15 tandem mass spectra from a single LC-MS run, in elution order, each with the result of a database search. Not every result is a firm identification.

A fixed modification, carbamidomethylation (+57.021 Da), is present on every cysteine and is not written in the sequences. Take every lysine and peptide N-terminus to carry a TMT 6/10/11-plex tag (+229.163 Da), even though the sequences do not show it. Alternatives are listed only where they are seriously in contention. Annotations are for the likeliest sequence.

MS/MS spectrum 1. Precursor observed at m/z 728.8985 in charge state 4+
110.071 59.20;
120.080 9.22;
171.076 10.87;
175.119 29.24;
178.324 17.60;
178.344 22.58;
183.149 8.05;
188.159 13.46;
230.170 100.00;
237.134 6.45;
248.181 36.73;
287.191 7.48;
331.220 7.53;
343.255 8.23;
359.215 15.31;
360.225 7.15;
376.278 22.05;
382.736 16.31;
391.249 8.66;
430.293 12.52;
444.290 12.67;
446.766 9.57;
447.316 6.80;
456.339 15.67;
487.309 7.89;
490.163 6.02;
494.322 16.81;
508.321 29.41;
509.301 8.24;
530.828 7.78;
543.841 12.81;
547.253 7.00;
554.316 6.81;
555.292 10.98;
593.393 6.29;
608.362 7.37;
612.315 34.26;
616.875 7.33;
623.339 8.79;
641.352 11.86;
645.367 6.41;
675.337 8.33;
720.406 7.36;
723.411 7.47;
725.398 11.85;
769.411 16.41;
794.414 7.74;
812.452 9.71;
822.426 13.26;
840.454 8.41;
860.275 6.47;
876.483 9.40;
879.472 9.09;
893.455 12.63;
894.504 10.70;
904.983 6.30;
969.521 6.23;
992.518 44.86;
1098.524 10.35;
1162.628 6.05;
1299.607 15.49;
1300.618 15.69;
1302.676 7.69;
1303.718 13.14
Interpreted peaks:
175.119 → y1 +R
555.292 → y5
612.315 → y6 +G
725.398 → y7 +I
879.472 → y9 +GP
992.518 → y10 +P(+15.99)
1162.628 → y12 +GL
287.191 → b1 +G
554.316 → b4 +PP(+15.99)G
641.352 → b5 +S
769.411 → b7 +AG
840.454 → b8 +A
623.339 → b5-H2O
822.426 → b8-H2O
812.452 → a8
230.170 → cleaved tag
First choice: GPP(+15.99)GSAGAPGKDGLNGLP(+15.99)GPIGP(+15.99)P(+15.99)GPR, probability 20%; alternatively GPP(+15.99)GSAGAPGKDGLNGLP(+15.99)GPIGPP(+15.99)GP(+15.99)R, probability 20%; alternatively other, probability 60%
The doubt is over which residue is modified.

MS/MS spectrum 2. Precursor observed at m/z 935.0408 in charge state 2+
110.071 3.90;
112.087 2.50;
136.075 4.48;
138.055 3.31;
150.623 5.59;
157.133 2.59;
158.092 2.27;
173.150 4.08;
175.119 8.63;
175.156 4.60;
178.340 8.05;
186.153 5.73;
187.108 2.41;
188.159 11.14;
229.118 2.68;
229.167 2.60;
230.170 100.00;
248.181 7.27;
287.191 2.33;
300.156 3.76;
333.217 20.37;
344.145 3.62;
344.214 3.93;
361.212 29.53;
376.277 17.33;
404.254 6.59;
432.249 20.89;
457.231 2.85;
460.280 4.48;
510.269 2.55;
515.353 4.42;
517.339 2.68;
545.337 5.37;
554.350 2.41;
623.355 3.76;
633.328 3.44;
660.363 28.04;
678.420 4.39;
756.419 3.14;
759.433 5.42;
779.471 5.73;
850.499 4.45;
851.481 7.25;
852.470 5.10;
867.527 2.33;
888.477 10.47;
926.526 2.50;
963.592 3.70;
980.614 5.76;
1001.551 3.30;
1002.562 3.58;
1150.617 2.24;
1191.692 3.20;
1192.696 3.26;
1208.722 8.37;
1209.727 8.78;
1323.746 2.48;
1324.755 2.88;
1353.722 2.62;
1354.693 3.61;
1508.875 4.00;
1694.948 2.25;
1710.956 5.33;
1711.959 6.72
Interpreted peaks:
376.277 → y1 +K
867.527 → y5
980.614 → y6 +I
1208.722 → y8 +VE
1323.746 → y9 +D
361.212 → b1 +M
432.249 → b2 +A
545.337 → b3 +L
660.363 → b4 +D
759.433 → b5 +V
888.477 → b6 +E
1001.551 → b7 +I
515.353 → y2-NH3
678.420 → y3-NH3
779.471 → y4-NH3
850.499 → y5-NH3
963.592 → y6-NH3
1191.692 → y8-NH3
333.217 → a1
404.254 → a2
517.339 → a3
229.118 → internal-LD
300.156 → internal-ALD
344.145 → internal-DVE
457.231 → internal-LDVE
112.087 → Imm-R-NH3
136.075 → Imm-Y
230.170 → cleaved tag
1002.562 → b7 isotope
1192.696 → y8-NH3 isotope
1209.727 → y8 isotope
1324.755 → y9 isotope
First choice: MALDVEIATYRK with an M+1 precursor, probability 99%
Theoretical neutral mass: 1867.0643 Da | Matched intensity: 70% | Cleavages seen: 8 of 11

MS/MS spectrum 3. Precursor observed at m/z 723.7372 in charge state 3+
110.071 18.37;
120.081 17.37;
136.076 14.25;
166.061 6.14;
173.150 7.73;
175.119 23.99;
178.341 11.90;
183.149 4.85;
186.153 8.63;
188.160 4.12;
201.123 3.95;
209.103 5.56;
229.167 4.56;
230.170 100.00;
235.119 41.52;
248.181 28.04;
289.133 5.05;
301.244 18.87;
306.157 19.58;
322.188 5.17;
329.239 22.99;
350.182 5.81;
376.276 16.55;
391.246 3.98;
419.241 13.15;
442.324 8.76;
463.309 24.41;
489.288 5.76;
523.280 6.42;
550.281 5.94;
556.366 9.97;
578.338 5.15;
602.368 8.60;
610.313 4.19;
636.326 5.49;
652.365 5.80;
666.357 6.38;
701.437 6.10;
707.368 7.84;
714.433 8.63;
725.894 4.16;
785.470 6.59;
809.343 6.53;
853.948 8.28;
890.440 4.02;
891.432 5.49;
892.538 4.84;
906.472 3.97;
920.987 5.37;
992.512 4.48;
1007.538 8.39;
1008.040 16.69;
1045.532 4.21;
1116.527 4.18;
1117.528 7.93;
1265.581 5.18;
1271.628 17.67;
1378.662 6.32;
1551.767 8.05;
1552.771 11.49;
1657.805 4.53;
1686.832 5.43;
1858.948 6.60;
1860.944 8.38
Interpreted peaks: nothing assigned
First choice: not identified

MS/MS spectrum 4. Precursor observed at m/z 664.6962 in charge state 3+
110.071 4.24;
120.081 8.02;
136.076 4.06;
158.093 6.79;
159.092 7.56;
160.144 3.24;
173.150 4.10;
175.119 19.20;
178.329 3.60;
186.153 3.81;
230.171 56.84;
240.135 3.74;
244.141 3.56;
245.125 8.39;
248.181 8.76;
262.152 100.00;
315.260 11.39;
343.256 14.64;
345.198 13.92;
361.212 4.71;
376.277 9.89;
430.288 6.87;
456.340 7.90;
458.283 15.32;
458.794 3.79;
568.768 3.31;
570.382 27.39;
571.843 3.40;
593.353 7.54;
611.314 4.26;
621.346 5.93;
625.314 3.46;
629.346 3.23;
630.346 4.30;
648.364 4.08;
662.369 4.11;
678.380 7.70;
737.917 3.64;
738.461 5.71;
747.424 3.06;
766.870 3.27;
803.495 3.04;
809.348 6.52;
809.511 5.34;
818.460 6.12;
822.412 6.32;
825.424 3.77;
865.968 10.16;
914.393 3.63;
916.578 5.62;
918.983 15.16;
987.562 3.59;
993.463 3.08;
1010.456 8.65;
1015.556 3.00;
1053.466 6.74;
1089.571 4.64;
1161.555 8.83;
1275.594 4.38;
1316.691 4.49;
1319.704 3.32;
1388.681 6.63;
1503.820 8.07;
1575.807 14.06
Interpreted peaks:
175.119 → y1 +R
262.152 → y2 +S
822.412 → y7
825.424 → y15 2+
343.256 → b1 +I
456.340 → b2 +L
570.382 → b3 +N
809.511 → b6 +PAA
158.093 → y1-NH3
244.141 → y2-H2O
245.125 → y2-NH3
1053.466 → y9-NH3
315.260 → a1
240.135 → internal-PAA
120.081 → Imm-F
230.171 → cleaved tag
First choice: ILNPAAIPEGQFIDSR with a sodium ion in place of a proton (+21.982 Da); the site is not settled, probability 90%

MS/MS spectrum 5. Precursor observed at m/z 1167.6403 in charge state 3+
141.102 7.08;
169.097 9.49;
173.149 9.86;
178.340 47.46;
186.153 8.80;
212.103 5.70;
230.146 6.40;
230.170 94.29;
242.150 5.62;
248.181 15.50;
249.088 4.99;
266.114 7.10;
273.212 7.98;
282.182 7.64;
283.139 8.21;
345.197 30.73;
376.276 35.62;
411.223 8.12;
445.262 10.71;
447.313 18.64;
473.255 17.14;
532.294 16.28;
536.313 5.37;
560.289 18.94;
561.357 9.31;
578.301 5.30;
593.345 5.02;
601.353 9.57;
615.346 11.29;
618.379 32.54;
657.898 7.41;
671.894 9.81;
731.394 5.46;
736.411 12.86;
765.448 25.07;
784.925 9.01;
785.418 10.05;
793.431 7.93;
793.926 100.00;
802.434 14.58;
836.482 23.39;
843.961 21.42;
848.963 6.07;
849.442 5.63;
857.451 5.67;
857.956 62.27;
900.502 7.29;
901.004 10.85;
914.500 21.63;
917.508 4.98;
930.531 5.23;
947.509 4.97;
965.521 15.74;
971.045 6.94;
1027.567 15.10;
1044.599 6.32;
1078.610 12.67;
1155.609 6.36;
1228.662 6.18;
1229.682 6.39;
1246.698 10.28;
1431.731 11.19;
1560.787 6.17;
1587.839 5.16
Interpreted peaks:
376.276 → y1 +K
447.313 → y2 +A
561.357 → y3 +N
618.379 → y4 +G
765.448 → y5 +F
836.482 → y6 +A
965.521 → y7 +E
1078.610 → y8 +L
1246.698 → y10 +PA
345.197 → b1 +D
473.255 → b2 +Q
560.289 → b3 +S
536.313 → b6 2+ +PGK
1229.682 → b8 +GT
615.346 → b8 2+
671.894 → b9 2+ +L
736.411 → b10 2+ +E
793.926 → b11 2+ +D
857.956 → b12 2+ +Q
914.500 → b13 2+ +I
971.045 → b14 2+ +I
601.353 → y4-NH3
947.509 → y7-H2O
784.925 → b11-H2O 2+
785.418 → b11-NH3 2+
849.442 → b12-NH3 2+
445.262 → a2
532.294 → a3
141.102 → internal-PA-CO
169.097 → internal-PA
212.103 → internal-NP
242.150 → internal-QI
282.182 → internal-PAL
283.139 → internal-ANP
411.223 → internal-PALE
230.170 → cleaved tag
First choice: DQSPGKGTLEDQIIQANPALEAFGNAK with an M+1 precursor, probability 98%
Theoretical neutral mass: 3498.8927 Da | Matched intensity: 72% | Cleavages seen: 20 of 26

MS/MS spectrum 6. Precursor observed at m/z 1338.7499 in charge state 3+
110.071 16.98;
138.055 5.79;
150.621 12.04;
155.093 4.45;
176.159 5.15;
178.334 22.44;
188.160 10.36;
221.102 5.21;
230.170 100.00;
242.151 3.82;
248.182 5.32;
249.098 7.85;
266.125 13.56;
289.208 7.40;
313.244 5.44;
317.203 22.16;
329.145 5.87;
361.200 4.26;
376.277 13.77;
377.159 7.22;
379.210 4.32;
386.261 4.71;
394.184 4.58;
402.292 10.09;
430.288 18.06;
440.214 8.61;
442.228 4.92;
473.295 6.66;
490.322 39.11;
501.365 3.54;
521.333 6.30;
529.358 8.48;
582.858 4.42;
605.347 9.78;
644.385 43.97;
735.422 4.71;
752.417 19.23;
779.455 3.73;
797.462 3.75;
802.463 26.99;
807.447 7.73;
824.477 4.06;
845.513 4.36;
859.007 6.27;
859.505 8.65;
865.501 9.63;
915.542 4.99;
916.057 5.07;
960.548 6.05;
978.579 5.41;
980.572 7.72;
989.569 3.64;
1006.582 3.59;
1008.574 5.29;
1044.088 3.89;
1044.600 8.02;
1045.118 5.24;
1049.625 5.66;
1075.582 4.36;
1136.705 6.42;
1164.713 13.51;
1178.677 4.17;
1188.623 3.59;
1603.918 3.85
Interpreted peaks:
376.277 → y1 +K
490.322 → y2 +N
605.347 → y3 +D
752.417 → y4 +F
865.501 → y5 +I
978.579 → y6 +L
1049.625 → y7 +A
1178.677 → y8 +E
317.203 → b1 +S
430.288 → b2 +I
529.358 → b3 +V
644.385 → b4 +D
807.447 → b5 +Y
1164.713 → b6 +K
582.858 → b6 2+
1603.918 → b10
802.463 → b10 2+
859.007 → b11 2+ +L
915.542 → b12 2+ +L
1044.088 → b14 2+ +EQ
473.295 → y2-NH3
289.208 → a1
402.292 → a2
501.365 → a3
779.455 → a5
242.151 → internal-QL
266.125 → internal-QH
329.145 → internal-QEA
379.210 → internal-HQL
394.184 → internal-QQH
440.214 → internal-PNLD
521.333 → internal-YK
735.422 → internal-VDYK
110.071 → Imm-H
230.170 → cleaved tag
859.505 → b11 2+ isotope
First choice: SIVDYKPNLDLLEQQHQLIQEALIFDNK with an M+2 precursor, probability 55%; alternatively SIVDYKPNLDLLEQ(+0.98)QHQLIQEALIFDNK with an M+1 precursor, probability 15%; alternatively SIVDYKPNLDLLEQQHQ(+0.98)LIQEALIFDNK with an M+1 precursor, probability 10%; alternatively SIVDYKPNLDLLEQQHQLIQ(+0.98)EALIFDNK with an M+1 precursor, probability 10%
Either deamidation, or the instrument picked a heavier isotope.

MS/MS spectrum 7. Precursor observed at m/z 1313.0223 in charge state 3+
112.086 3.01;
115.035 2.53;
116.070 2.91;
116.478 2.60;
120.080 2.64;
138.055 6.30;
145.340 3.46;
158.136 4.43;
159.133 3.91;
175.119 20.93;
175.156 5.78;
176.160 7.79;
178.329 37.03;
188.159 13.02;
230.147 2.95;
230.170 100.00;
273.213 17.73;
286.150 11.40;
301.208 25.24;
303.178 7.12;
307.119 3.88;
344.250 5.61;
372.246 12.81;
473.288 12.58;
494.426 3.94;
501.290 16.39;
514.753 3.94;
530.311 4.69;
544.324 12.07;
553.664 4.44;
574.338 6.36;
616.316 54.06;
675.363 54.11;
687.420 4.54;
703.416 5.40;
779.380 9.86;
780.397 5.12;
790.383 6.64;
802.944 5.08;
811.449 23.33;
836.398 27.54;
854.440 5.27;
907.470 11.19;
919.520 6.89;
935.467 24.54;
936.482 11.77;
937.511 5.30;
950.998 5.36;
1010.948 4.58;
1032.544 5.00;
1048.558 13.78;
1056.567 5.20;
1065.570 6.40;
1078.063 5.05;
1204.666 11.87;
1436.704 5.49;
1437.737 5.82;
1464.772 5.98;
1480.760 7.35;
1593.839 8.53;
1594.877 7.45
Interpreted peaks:
175.119 → y1 +R
303.178 → y2 +Q
473.288 → y4 +AV
544.324 → y5 +A
675.363 → y6 +M
790.383 → y7 +D
1204.666 → y9 +GK
1480.760 → y11 +FE
1593.839 → y12 +L
301.208 → b1 +A
372.246 → b2 +A
501.290 → b3 +E
616.316 → b4 +D
779.380 → b5 +Y
836.398 → b6 +G
935.467 → b7 +V
1048.558 → b8 +I
703.416 → b9 2+ +K
811.449 → b11 2+ +TD
286.150 → y2-NH3
802.944 → b11-NH3 2+
273.213 → a1
344.250 → a2
907.470 → a7
530.311 → internal-GKD
574.338 → internal-KTD
112.086 → Imm-R-NH3
120.080 → Imm-F
230.170 → cleaved tag
First choice: AAEDYGVIKTDMFQTVDLFEGKDMAAVQR with an M+1 precursor, probability 98%
Theoretical neutral mass: 3935.0417 Da | Matched intensity: 72% | Cleavages seen: 19 of 28

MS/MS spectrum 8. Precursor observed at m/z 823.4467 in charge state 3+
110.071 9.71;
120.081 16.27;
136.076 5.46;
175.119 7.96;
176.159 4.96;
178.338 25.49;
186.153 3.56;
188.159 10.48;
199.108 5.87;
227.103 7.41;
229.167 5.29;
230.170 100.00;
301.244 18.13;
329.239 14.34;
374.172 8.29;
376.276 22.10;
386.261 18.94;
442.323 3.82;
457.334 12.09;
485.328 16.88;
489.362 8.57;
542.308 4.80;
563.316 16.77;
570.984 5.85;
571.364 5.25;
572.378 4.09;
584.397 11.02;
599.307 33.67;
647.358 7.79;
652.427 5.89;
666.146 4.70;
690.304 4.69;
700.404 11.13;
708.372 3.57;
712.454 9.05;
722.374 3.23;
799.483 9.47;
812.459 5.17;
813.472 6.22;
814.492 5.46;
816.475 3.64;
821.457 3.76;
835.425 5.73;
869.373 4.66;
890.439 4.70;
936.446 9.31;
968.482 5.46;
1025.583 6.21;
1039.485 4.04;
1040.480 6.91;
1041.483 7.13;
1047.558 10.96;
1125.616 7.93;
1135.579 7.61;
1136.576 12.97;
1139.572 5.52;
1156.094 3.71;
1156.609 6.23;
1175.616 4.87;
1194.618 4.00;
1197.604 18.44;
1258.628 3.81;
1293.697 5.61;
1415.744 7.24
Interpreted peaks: nothing assigned
First choice: unknown

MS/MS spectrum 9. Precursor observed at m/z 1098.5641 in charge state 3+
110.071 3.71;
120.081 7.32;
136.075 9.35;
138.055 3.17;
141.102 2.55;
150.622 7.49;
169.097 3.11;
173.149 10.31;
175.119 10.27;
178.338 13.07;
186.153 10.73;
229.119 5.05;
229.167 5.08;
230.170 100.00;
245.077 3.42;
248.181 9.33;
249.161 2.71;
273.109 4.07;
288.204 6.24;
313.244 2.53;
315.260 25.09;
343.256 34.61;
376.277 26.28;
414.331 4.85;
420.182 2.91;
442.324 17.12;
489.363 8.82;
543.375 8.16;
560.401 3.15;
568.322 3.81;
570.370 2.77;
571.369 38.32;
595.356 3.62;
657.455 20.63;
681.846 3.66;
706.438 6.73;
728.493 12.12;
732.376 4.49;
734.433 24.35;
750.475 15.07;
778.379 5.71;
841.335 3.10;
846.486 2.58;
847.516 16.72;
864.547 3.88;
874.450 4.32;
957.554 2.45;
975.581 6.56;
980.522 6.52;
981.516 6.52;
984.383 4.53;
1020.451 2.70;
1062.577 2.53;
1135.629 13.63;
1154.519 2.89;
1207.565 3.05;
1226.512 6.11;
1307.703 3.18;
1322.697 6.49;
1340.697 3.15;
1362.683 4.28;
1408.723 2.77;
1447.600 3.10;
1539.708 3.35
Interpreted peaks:
376.277 → y1 +K
489.363 → y2 +L
560.401 → y3 +A
657.455 → y4 +P
728.493 → y5 +A
1135.629 → y9
568.322 → y9 2+
1307.703 → y11 +GD
1408.723 → y12 +T
343.256 → b1 +I
442.324 → b2 +V
571.369 → b3 +E
734.433 → b4 +Y
847.516 → b5 +L
975.581 → b6 +Q
1340.697 → b9 +SYD
957.554 → b6-H2O
1322.697 → b9-H2O
315.260 → a1
414.331 → a2
543.375 → a3
706.438 → a4
141.102 → internal-AP-CO
169.097 → internal-AP
229.119 → internal-VE
245.077 → internal-DE
136.075 → Imm-Y
230.170 → cleaved tag
First choice: IVEYLQSYDEITAMTGDGVNDAPALK with a sodium ion in place of a proton (+21.982 Da) (unlocalised), probability 90%

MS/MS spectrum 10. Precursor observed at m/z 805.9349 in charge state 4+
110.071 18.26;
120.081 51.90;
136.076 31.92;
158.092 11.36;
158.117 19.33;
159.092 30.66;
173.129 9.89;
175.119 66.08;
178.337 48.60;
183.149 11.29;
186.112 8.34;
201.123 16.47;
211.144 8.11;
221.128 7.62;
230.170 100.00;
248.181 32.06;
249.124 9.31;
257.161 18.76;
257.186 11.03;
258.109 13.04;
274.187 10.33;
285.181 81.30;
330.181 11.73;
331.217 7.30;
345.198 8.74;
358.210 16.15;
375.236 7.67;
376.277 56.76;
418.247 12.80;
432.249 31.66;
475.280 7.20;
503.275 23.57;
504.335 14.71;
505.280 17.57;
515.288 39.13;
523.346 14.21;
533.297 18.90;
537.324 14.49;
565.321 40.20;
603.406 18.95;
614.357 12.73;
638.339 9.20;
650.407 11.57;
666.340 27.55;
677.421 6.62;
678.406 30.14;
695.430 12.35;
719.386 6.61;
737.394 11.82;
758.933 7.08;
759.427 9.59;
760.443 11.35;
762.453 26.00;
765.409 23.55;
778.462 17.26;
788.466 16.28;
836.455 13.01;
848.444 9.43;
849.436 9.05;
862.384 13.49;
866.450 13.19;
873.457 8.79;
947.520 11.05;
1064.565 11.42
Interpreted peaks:
376.277 → y1 +K
504.335 → y2 +Q
603.406 → y3 +V
345.198 → b1 +D
503.275 → b3 +SA
666.340 → b4 +Y
765.409 → b5 +V
866.450 → b6 +T
848.444 → b6-H2O
475.280 → a3
638.339 → a4
136.076 → Imm-Y
159.092 → Imm-W
230.170 → cleaved tag
First choice: DSAYVTWEPPIIDGGSPIIN(+0.98)YVVQK, probability 80%; alternatively DSAYVTWEPPIIDGGSPIINYVVQK with an M+1 precursor, probability 10%
Either deamidation, or the instrument picked a heavier isotope.

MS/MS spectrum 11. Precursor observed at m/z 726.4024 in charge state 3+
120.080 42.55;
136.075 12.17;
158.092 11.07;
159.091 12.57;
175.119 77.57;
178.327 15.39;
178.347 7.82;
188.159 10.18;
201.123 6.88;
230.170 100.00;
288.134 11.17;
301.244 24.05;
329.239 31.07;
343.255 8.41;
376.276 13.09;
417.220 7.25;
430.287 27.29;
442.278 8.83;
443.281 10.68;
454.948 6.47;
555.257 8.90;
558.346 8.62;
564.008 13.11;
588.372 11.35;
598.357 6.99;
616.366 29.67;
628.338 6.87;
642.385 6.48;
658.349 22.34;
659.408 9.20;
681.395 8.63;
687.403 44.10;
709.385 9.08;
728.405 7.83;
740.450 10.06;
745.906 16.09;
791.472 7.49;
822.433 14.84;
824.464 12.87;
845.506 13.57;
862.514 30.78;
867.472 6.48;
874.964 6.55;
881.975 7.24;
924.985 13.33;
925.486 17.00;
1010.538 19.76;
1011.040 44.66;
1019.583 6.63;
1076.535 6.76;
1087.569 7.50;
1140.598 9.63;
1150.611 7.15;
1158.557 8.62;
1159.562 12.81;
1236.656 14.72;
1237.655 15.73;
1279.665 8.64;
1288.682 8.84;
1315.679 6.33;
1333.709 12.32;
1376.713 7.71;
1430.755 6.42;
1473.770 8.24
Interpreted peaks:
175.119 → y1 +R
862.514 → y7
745.906 → y13 2+
924.985 → y16 2+ +TWA
329.239 → b1 +V
430.287 → b2 +T
616.366 → b3 +W
687.403 → b4 +A
1315.679 → b10
158.092 → y1-NH3
1279.665 → y11-NH3
1376.713 → y12-NH3
1473.770 → y13-NH3
598.357 → b3-H2O
301.244 → a1
588.372 → a3
659.408 → a4
201.123 → internal-SI
288.134 → internal-TW
120.080 → Imm-F
159.091 → Imm-W
230.170 → cleaved tag
925.486 → y16 2+ isotope
First choice: VTWAPPPSIDLTNFLVR with a sodium ion in place of a proton (+21.982 Da); the site is not settled, probability 40%; alternatively other, probability 60%

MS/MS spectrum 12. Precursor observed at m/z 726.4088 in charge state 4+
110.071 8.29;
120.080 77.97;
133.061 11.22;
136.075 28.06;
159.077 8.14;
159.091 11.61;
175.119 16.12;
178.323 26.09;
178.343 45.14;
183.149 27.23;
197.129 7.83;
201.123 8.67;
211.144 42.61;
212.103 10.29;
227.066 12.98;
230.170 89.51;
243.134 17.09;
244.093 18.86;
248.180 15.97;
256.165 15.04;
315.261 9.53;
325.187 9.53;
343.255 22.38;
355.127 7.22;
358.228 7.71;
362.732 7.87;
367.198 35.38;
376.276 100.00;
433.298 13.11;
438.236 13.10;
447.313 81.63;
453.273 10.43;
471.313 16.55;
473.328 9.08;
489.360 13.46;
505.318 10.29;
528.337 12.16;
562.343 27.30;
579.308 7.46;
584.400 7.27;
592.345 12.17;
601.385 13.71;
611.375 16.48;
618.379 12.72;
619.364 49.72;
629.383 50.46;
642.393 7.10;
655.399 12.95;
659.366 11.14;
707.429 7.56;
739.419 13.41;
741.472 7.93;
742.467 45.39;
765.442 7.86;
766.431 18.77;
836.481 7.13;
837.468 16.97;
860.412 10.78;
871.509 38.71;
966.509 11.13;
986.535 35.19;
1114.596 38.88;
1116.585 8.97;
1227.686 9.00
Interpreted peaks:
376.276 → y1 +K
447.313 → y2 +A
562.343 → y3 +N(+0.98)
619.364 → y4 +G
766.431 → y5 +F
837.468 → y6 +A
966.509 → y7 +E
343.255 → b1 +I
471.313 → b2 +Q
528.337 → b3 +G
629.383 → b4 +T
742.467 → b5 +L
871.509 → b6 +E
986.535 → b7 +D
1114.596 → b8 +Q
1227.686 → b9 +I
611.375 → b4-H2O
315.261 → a1
601.385 → a4
159.077 → internal-GT
183.149 → internal-PL-CO
201.123 → internal-IS
211.144 → internal-PL
212.103 → internal-NP
243.134 → internal-LE
244.093 → internal-DQ
325.187 → internal-NPL
453.273 → internal-PLLE
120.080 → Imm-F
230.170 → cleaved tag
First choice: IQGTLEDQIISANPLLEAFGN(+0.98)AK with an M+1 precursor, probability 90%
Theoretical neutral mass: 2900.5901 Da | Matched intensity: 67% | Cleavages seen: 16 of 22

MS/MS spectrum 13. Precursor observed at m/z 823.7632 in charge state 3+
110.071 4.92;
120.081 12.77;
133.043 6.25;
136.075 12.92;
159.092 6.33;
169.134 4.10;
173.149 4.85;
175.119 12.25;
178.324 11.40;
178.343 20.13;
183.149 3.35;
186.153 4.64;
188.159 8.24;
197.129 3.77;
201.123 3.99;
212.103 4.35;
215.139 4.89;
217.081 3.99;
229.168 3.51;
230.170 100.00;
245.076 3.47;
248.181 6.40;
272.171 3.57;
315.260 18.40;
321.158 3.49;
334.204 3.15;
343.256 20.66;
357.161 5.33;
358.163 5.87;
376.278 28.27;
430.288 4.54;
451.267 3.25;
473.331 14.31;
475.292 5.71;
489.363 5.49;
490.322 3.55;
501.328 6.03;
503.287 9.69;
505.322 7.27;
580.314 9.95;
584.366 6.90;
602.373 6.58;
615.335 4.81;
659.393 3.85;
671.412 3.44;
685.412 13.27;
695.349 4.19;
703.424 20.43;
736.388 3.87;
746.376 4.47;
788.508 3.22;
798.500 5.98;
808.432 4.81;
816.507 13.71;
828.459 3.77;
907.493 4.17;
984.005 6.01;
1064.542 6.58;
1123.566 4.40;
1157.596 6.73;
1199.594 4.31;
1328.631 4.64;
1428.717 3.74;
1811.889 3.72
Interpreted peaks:
376.278 → y1 +K
505.322 → y2 +E
736.388 → y4 +CA
1199.594 → y8
1328.631 → y9 +E
984.005 → y15 2+
343.256 → b1 +I
503.287 → b2 +C
828.459 → b5 +PVE
315.260 → a1
475.292 → a2
357.161 → internal-CPV
133.043 → Imm-C(cam)
230.170 → cleaved tag
First choice: ICPVETLVEEAIQCAEK and a sodium ion in place of a proton (+21.982 Da), position not fixed by the fragments, probability 90%

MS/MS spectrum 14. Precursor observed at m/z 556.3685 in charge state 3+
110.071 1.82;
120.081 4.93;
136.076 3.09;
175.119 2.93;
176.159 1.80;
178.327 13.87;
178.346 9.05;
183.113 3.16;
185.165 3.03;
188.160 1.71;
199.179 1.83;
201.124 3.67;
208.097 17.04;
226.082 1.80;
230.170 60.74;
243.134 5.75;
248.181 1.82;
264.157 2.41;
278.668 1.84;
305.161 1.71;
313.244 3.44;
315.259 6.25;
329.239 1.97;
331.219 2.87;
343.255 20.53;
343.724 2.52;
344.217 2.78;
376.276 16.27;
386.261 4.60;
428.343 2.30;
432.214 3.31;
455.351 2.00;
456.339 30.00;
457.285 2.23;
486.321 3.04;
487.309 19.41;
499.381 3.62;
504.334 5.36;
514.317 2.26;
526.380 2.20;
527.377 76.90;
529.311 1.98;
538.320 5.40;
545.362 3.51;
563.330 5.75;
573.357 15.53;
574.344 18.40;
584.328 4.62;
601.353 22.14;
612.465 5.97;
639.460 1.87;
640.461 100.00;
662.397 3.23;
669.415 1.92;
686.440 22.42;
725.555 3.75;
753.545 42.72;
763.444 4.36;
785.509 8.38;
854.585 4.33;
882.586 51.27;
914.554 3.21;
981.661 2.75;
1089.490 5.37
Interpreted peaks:
376.276 → y1 +K
504.334 → y2 +Q
573.357 → y3 +S(-18.01)
686.440 → y4 +L
343.724 → y4 2+
785.509 → y5 +V
914.554 → y6 +E
514.317 → y7 2+ +L
343.255 → b1 +L
456.339 → b2 +I
527.377 → b3 +A
640.461 → b4 +L
753.545 → b5 +L
882.586 → b6 +E
981.661 → b7 +V
486.321 → y2-H2O
487.309 → y2-NH3
278.668 → y3-NH3 2+
669.415 → y4-NH3
315.259 → a1
428.343 → a2
499.381 → a3
612.465 → a4
725.555 → a5
183.113 → internal-LS(-18.01)
243.134 → internal-LE
230.170 → cleaved tag
First choice: LIALLEVLS(-18.01)QK, probability 90%
Theoretical neutral mass: 1666.0799 Da | Error: +2.3 ppm | Matched intensity: 74% | Cleavages seen: 10 of 10

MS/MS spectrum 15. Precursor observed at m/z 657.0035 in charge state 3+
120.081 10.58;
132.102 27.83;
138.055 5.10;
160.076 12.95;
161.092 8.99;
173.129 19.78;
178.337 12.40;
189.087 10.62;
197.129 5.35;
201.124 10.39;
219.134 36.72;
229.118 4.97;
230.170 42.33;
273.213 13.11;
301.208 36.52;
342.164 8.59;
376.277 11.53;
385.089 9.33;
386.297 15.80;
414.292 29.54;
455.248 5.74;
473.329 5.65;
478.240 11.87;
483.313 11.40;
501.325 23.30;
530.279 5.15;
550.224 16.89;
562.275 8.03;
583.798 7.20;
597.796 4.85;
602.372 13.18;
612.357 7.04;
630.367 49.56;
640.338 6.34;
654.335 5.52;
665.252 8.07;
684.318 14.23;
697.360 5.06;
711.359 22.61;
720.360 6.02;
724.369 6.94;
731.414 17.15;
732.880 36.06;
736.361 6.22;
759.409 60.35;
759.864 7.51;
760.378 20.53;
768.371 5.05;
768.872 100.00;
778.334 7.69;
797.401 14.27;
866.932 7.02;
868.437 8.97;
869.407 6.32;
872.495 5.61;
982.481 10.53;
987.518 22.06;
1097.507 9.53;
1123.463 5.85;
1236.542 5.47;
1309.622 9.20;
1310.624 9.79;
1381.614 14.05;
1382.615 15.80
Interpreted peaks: nothing assigned
First choice: not identified

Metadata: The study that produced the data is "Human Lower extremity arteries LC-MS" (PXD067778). The sample originates from Homo sapiens. The study screens proteins in lower extremity arteries from patients with type 2 diabetes and from non-diabetic controls to find therapeutic targets for diabetic vascular complications. Three diabetic and three control artery samples, obtained at amputation, were labelled with a 6-plex TMT and measured together in repeated injections. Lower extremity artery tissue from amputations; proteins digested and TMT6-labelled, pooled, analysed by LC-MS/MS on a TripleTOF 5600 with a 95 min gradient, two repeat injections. The sample: material: lower extremity artery. The proteins underwent trypsin digestion. For these measurements the instrument was TripleTOF 5600 and fragmentation was done by HCD.